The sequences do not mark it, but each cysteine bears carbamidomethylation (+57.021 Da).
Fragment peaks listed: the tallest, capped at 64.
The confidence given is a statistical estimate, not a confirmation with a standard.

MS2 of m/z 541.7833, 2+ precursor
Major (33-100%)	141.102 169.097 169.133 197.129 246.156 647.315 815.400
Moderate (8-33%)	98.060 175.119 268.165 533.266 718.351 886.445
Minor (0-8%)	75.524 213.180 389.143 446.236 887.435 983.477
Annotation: 175.119 [y1 +R], 246.156 [y2 +A], 446.236 [y4 +AE], 533.266 [y5 +S], 647.315 [y6 +N], 718.351 [y7 +A], 815.400 [y8 +P], 886.445 [y9 +A], 983.477 [y10 +P], 197.129 [b2 +VP], 268.165 [b3 +A], 169.133 [a2], 141.102 [int(PA-28)], 169.097 [int(PA)]
Candidate peptides:
#1 VPAPANSAEAR [firm, 99%]
Mass error: +0.4 ppm
Intensity explained: 95%
Bond coverage: 9 of 10
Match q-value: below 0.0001
Order not fixed by the main ion series: A8-E9

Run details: The specimen is from Microbacterium sp. LEw-1055. Recorded for this sample: strain: Viu22. Proteolysis was carried out with trypsin. What were the spectra measured on? Q Exactive HF.